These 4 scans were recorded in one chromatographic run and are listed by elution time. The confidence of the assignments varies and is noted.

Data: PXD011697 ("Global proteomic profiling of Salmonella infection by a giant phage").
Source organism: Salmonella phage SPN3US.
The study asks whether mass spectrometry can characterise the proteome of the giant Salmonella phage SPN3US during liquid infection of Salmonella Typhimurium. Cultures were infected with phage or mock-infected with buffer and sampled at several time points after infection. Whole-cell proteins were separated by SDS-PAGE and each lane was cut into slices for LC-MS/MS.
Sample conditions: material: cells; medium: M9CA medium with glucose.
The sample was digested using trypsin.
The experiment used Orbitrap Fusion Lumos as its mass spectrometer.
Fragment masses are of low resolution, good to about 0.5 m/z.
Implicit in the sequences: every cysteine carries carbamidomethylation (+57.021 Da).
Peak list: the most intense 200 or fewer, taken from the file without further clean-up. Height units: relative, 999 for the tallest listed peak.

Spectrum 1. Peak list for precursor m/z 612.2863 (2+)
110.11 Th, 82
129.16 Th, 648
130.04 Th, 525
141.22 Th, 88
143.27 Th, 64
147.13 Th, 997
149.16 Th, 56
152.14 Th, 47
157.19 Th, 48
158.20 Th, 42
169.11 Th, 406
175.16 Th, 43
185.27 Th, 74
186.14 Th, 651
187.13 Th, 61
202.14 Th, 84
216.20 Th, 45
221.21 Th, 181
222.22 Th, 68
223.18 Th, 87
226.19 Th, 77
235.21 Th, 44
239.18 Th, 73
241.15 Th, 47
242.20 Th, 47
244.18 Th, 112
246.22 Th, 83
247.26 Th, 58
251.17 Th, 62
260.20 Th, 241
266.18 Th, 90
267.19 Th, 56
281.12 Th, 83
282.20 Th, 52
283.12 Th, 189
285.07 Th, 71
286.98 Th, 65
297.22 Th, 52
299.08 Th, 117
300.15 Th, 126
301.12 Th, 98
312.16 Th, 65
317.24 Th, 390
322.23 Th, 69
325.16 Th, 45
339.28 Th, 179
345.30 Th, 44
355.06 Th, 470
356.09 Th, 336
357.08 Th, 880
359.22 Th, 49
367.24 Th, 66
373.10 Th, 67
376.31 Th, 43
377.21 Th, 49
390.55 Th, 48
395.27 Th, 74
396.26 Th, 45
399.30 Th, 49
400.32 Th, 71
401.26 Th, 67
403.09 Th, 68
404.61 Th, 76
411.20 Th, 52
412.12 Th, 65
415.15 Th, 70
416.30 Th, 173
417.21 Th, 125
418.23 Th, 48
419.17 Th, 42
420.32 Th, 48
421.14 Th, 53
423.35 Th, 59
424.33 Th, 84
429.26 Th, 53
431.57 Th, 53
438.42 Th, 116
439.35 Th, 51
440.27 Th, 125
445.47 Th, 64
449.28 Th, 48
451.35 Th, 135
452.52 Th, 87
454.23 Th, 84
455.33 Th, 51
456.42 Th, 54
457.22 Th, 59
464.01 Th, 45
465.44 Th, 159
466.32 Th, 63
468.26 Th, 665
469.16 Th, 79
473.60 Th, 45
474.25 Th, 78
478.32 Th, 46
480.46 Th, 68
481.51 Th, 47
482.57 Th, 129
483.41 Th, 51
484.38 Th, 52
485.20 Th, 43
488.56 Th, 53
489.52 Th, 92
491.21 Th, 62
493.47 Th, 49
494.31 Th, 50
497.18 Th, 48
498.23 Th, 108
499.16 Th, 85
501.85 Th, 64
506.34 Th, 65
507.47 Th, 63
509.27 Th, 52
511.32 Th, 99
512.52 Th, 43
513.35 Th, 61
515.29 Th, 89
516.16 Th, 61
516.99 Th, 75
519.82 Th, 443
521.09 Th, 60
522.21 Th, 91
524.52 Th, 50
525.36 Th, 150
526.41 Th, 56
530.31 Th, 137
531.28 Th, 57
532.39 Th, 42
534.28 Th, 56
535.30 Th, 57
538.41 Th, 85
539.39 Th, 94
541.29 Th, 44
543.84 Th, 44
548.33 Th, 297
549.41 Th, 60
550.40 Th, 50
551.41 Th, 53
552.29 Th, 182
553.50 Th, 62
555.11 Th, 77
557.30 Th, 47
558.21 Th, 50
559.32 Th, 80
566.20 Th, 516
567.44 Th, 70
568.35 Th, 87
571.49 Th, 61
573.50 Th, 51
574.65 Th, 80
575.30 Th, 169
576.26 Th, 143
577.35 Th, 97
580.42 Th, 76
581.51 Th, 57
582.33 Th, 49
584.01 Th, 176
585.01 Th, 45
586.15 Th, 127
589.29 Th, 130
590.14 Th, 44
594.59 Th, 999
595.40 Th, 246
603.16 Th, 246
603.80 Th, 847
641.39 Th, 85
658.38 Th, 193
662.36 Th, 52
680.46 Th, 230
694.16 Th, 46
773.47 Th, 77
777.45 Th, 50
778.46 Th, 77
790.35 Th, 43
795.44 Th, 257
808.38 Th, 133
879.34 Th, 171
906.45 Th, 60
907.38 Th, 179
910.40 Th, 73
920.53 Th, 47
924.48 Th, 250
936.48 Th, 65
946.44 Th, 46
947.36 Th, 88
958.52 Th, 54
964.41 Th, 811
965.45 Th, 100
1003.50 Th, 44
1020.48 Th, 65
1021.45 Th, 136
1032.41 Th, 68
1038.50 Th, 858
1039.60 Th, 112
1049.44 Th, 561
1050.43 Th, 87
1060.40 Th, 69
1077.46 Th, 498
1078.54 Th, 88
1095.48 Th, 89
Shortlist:
1) GQNEDQNVGIK, carrying a sodium ion in place of a proton (+21.982 Da) at an undetermined site | 90%
Identified fragments:
129.16 y1-H2O
147.13 y1
169.11 b2-NH3
186.14 b2
242.20 y2-H2O
260.20 y2
283.12 b3-NH3
300.15 b3
317.24 y3
399.30 y4-NH3
416.30 y4
513.35 y5-NH3
519.82 y9++
530.31 y5
531.28 y5 isotope
566.20 b5
584.01 y10++
603.16 p-H2O++
641.39 y6-NH3
658.38 y6
694.16 b6
773.47 y7
808.38 b7
906.45 y8-H2O
907.38 b8
924.48 y8
947.36 b9-NH3
964.41 b9
965.45 b9 isotope
1020.48 y9-H2O
1021.45 y9-NH3
1038.50 y9
1039.60 y9 isotope
1060.40 b10-NH3
1077.46 b10
1078.54 b10 isotope

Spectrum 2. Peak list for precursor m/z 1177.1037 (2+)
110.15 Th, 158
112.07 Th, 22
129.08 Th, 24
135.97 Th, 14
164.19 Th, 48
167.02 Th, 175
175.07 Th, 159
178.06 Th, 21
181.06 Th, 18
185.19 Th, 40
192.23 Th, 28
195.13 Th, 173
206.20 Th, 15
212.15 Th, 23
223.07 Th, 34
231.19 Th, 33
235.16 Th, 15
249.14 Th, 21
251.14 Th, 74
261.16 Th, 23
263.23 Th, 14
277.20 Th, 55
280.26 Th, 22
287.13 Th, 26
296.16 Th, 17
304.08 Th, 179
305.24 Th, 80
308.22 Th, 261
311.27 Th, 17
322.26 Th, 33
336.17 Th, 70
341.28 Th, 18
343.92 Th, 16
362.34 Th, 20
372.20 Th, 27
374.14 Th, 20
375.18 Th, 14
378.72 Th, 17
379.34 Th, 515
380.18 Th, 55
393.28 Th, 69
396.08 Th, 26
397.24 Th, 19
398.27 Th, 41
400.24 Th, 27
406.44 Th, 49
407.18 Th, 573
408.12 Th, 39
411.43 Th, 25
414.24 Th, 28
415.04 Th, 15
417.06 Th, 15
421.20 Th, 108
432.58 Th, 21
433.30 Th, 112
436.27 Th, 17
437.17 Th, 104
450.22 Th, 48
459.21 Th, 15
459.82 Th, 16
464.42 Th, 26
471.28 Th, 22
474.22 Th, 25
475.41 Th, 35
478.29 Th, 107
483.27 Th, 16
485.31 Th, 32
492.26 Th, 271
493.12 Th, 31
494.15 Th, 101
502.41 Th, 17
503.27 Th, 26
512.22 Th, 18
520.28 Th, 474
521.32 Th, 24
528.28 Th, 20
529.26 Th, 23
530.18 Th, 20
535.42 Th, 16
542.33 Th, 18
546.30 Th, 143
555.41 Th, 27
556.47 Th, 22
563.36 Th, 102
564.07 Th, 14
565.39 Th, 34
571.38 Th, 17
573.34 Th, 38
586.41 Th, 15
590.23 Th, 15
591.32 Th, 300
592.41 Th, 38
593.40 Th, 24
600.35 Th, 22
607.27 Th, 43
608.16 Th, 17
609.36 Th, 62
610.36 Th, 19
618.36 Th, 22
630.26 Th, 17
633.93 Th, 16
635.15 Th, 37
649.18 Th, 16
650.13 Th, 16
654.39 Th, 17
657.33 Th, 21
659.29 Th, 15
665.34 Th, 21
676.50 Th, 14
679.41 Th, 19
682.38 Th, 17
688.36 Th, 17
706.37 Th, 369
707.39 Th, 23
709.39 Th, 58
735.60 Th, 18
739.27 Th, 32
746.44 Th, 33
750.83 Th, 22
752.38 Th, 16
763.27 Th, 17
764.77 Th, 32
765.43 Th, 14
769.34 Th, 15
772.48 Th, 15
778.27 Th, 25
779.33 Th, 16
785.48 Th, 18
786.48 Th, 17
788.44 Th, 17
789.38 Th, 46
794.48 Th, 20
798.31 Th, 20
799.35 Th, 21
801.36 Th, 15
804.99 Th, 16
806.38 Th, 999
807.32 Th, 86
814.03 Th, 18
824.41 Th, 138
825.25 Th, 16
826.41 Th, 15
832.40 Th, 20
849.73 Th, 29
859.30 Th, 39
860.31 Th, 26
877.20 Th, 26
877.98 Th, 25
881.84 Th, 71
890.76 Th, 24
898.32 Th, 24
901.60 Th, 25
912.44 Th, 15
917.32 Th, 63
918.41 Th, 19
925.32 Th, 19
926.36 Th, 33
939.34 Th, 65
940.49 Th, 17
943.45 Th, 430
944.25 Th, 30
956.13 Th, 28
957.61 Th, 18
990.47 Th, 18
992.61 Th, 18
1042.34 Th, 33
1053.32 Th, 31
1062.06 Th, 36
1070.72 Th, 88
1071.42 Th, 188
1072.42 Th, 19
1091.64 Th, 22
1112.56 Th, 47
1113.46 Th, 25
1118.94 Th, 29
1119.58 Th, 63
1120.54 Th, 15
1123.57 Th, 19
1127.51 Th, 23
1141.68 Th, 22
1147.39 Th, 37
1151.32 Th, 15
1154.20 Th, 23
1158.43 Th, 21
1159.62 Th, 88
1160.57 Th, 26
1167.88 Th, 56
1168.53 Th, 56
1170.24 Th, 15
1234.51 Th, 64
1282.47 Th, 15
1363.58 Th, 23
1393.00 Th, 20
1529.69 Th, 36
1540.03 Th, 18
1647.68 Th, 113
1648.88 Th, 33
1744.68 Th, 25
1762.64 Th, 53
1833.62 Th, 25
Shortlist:
1) VIGHLAN[Deamidated]GNLEYKHPYLEER | 99%
Error: +2.8 ppm | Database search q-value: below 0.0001 | Residues the ladder does not order: I2-H4, G8-L10
Identified fragments:
110.15 imm. H
175.07 y1
185.19 a2
195.13 b2-H2O
287.13 y2-NH3
304.08 y2
407.18 b4
408.12 b4 isotope
433.30 y3
492.26 a5
520.28 b5
521.32 b5 isotope
529.26 y4-NH3
546.30 y4
563.36 a6
573.34 b6-H2O
591.32 b6
592.41 b6 isotope
706.37 b7
707.39 b7 isotope
709.39 y5
746.44 b8-NH3
789.38 y6-NH3
806.38 y6
807.32 y6 isotope
824.41 y13++
859.30 b9-H2O
881.84 y14++
926.36 y7-NH3
943.45 y7
944.25 y7 isotope
1071.42 y8
1072.42 y8 isotope
1119.58 b11
1120.54 b11 isotope
1127.51 y19++
1234.51 y9
1363.58 y10
1529.69 b14-H2O
1647.68 y13

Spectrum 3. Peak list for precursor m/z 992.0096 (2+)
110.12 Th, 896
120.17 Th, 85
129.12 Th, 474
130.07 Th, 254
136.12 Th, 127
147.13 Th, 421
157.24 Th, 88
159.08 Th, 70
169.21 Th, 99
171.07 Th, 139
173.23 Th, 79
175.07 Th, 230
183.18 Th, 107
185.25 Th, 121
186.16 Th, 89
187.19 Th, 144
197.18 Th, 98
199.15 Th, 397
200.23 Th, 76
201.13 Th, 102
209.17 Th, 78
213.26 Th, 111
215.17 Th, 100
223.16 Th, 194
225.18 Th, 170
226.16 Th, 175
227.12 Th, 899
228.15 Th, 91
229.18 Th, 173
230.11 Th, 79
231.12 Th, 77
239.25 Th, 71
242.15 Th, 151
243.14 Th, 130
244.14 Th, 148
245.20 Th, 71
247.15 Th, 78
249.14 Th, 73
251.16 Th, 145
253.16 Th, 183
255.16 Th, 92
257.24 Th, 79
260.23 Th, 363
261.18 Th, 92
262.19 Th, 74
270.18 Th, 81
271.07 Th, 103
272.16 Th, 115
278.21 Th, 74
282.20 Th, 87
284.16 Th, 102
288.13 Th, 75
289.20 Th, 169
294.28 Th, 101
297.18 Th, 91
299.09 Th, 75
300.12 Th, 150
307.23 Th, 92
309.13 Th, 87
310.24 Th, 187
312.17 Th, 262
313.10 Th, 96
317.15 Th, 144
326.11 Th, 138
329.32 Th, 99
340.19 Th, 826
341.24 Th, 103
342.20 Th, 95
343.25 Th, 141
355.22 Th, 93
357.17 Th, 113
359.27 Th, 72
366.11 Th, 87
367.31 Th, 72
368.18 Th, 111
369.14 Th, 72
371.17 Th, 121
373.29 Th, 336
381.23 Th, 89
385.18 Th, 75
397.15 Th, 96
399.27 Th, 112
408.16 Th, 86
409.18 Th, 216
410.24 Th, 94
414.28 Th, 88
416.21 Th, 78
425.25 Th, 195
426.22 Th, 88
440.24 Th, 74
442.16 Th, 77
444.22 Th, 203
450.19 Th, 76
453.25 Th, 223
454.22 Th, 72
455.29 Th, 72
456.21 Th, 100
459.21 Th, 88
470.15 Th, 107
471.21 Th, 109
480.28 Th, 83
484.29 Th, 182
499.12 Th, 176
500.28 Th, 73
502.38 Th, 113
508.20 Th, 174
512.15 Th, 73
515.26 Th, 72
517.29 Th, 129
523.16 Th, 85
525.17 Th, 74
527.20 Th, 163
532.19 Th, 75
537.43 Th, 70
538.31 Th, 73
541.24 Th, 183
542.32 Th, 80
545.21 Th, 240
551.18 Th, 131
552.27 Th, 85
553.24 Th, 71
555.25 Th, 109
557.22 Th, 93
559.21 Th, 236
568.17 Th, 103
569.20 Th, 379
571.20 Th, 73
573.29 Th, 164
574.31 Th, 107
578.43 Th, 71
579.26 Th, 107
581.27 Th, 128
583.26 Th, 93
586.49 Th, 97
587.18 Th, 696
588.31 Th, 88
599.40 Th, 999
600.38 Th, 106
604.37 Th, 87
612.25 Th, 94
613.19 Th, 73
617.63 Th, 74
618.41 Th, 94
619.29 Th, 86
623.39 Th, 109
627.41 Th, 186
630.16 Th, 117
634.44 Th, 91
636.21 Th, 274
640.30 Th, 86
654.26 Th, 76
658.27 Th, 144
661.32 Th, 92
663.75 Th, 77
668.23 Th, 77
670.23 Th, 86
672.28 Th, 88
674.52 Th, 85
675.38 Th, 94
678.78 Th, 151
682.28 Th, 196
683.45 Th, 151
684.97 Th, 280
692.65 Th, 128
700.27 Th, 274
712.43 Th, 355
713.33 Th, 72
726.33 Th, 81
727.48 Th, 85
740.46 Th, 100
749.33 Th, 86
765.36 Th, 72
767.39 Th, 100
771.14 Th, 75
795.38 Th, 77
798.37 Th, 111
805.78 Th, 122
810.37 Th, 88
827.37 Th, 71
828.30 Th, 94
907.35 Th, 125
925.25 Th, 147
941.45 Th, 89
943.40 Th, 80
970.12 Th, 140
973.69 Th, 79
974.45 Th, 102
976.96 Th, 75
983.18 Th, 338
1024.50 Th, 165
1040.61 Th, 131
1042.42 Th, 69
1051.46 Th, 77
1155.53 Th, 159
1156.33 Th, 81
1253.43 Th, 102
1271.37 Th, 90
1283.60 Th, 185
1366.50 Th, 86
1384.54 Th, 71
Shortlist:
1) [Acetyl]-EYDHIKDVNDLPELLK | 75%
Identified fragments:
110.12 imm. H
129.12 y1-H2O
136.12 imm. Y
147.13 y1
242.15 y2-H2O
260.23 y2
307.23 a2
317.15 b2-H2O
373.29 y3
450.19 b3
484.29 y4-H2O
502.38 y4
559.21 a4
569.20 b4-H2O
578.43 y10++
587.18 b4
588.31 b4 isotope
599.40 y5
600.38 y5 isotope
672.28 a5
682.28 b5-H2O
700.27 b5
712.43 y6
713.33 y6 isotope
810.37 b6-H2O
827.37 y7
828.30 b6
941.45 y8
943.40 b7
983.18 p-H2O++
1024.50 b8-H2O
1040.61 y9
1042.42 b8
1384.54 b11

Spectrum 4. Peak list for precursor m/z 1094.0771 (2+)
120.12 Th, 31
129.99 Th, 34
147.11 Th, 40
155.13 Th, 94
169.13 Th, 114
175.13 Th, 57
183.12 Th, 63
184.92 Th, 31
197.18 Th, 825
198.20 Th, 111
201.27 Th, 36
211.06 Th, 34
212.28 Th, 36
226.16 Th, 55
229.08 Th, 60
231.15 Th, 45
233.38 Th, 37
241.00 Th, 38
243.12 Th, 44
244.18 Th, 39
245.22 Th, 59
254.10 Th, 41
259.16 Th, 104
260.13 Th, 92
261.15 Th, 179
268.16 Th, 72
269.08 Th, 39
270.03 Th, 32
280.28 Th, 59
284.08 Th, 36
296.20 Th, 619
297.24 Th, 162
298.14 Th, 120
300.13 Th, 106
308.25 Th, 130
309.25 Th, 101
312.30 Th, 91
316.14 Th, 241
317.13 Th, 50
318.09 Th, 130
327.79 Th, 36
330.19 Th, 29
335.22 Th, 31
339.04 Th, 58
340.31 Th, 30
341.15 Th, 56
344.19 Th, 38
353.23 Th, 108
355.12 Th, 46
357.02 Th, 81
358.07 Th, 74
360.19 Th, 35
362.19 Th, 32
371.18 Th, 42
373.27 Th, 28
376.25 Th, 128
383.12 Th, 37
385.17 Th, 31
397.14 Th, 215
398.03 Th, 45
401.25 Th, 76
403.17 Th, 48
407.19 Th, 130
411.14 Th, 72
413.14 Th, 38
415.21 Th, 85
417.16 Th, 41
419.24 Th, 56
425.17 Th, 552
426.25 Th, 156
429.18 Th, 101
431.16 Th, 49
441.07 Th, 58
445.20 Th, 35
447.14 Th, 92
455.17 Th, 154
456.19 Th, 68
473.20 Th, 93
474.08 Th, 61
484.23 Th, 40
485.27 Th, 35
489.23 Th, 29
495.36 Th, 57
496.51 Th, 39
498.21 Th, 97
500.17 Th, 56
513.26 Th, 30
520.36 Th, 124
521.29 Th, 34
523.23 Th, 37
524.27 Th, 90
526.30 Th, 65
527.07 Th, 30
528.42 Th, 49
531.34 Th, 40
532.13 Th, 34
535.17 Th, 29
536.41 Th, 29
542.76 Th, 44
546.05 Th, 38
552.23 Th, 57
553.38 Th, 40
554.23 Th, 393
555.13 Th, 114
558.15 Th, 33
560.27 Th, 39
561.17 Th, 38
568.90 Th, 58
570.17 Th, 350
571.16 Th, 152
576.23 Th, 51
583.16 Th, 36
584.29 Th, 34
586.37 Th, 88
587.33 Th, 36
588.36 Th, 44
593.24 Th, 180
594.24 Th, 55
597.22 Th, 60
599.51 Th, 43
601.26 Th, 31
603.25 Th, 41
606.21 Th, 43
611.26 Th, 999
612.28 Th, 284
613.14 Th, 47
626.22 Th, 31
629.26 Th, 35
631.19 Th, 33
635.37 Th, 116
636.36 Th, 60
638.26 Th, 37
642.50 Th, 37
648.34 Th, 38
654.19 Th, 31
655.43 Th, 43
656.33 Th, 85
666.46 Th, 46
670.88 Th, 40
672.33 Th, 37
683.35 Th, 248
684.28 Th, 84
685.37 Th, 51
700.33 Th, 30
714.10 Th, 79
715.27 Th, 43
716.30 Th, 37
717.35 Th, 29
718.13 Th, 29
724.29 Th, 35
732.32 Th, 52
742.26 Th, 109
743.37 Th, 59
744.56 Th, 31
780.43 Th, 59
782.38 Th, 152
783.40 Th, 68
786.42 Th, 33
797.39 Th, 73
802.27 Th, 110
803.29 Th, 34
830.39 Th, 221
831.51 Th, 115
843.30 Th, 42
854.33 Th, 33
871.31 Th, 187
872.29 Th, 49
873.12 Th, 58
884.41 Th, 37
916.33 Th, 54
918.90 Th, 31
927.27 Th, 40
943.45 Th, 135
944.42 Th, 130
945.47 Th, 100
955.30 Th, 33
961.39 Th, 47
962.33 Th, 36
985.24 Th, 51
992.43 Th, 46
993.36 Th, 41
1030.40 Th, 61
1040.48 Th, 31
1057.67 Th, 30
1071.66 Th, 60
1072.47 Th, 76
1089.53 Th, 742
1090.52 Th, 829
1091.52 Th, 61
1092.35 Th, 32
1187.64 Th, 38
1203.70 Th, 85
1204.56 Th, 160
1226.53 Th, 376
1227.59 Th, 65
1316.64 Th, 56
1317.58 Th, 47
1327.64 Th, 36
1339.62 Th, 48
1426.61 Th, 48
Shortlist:
1) [Delta:H(2)C(2)]-LGVEEGMELNPPIFDLFLK | 90%
Error: +2.9 ppm | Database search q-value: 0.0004 | Residues the ladder does not order: L1-G2, P12-I13, L16-F17
Identified fragments:
129.99 y1-NH3
147.11 y1
169.13 a2
197.18 b2
243.12 y2-NH3
260.13 y2
268.16 a3
296.20 b3
397.14 a4
407.19 y3 or b4-H2O
425.17 b4
426.25 b4 isotope
520.36 y4
521.29 y4 isotope
554.23 b5
555.13 b5 isotope
593.24 b6-H2O
594.24 b6-H2O isotope
611.26 b6
612.28 b6 isotope
635.37 y5
636.36 y5 isotope
724.29 b7-H2O
742.26 b7
743.37 b7 isotope
782.38 y6
783.40 y6 isotope
843.30 a8
871.31 b8
872.29 b8 isotope
992.43 y8
1089.53 y9
1203.70 y10